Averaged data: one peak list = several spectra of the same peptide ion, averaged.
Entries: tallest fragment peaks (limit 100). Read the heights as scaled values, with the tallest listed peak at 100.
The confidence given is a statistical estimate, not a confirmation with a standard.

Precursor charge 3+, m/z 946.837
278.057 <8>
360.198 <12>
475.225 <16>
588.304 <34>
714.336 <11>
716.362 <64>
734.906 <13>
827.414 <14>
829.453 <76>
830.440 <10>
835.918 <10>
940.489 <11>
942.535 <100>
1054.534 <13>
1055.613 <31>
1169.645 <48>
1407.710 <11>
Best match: DDLKNQILNLTTDNANILLQIDNAR (confidence 99%)
Elemental formula: C120H204N36O43
Share of listed intensity explained: 89%
Bond coverage: 12 of 24
Protein match: Keratin, type I cytoskeletal 10 (KRT10, P13645)
Position in protein: 204-228
Organism: Homo sapiens
Assigned peaks:
mz,ion
360.198,y3
475.225,y4
588.304,y5
716.362,y6
829.453,y7
942.535,y8
1055.613,y9
1169.645,y10
714.336,b6
827.414,b7
940.489,b8
1054.534,b9

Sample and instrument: The material is from Homo sapiens. Method used for fragmentation: HCD.